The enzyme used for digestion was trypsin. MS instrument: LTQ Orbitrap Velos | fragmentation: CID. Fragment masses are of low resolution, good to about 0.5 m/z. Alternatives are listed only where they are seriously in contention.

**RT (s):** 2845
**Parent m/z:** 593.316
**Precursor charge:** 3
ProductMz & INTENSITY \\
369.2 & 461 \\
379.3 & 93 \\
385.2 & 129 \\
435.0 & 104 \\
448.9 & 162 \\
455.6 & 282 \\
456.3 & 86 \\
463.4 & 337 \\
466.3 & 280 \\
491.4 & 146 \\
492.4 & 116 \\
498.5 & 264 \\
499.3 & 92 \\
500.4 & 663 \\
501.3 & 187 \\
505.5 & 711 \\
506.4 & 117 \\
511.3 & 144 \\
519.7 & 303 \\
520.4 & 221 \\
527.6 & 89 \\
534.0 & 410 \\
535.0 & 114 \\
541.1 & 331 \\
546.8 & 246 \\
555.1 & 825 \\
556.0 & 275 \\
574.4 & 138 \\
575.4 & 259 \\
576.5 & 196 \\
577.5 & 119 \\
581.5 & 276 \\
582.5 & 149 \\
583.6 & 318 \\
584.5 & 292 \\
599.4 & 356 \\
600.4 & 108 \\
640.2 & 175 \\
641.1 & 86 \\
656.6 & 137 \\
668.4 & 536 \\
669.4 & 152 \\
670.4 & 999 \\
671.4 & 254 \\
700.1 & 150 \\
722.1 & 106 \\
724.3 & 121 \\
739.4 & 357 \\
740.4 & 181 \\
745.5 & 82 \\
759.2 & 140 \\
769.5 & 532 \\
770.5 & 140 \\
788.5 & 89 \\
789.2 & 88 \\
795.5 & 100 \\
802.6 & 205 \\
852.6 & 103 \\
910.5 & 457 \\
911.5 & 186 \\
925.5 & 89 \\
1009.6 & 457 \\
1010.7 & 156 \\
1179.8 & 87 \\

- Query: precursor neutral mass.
  1776.926 Da, from (m/z − 1.00728) × 3.

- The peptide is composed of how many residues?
  The peptide is 16 residues long.

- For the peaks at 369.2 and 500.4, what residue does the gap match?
  They sit 131.2 apart, and that matches methionine (M) (residue mass 131.0).

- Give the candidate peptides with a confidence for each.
  LRDIPEADVVAVMGHR
Confidence: secure

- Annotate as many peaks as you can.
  [(369.2, "y3"), (435.0, "y8++"), (498.5, "b4"), (499.3, "b4 isotope"), (500.4, "y4"), (501.3, "y4 isotope"), (505.5, "b9++"), (555.1, "b10++"), (599.4, "y5"), (600.4, "y5 isotope"), (640.2, "b12++"), (670.4, "y6"), (671.4, "y6 isotope"), (769.5, "y7"), (770.5, "y7 isotope"), (795.5, "b7"), (802.6, "b15++"), (910.5, "b8"), (911.5, "b8 isotope"), (1009.6, "b9"), (1010.7, "b9 isotope"), (1179.8, "b11")]